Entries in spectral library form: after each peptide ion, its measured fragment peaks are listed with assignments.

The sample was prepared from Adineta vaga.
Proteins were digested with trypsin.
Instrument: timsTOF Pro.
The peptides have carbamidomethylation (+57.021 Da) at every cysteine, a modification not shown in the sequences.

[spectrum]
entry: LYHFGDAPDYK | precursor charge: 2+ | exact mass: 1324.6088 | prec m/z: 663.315
#m/e | relative abundance | assignment
249.160 | 82 | a2
257.139 | 70 | int(HF-CO)
285.135 | 84 | int(HF)
292.166 | 59 | y2-H2O
301.129 | 97 | int(YH)
310.177 | 470 | y2
396.203 | 158 | b3-H2O
414.214 | 626 | b3
425.203 | 55 | y3
448.196 | 98 | y8-NH3^2
457.185 | 135 | int(HFGD)
476.194 | 54 | 
500.225 | 50 | 
504.247 | 55 | y4-H2O
522.258 | 382 | y4
525.239 | 999 | y9^2
528.222 | 179 | 
533.290 | 103 | a4
550.767 | 120 | 
561.283 | 158 | b4
593.294 | 387 | y5
603.242 | 71 | 
606.772 | 212 | y10^2
607.273 | 218 | y10^2 isotope
618.305 | 51 | b5
619.240 | 55 | 
620.246 | 66 | 
646.295 | 78 | 
708.320 | 115 | y6
733.329 | 209 | b6
740.301 | 399 | 
765.341 | 681 | y7
766.306 | 52 | 
776.373 | 61 | a7
804.367 | 223 | b7
903.362 | 118 | 
912.412 | 730 | y8
1016.445 | 258 | b9
1049.468 | 280 | y9
1100.527 | 138 | 
Match confidence: very high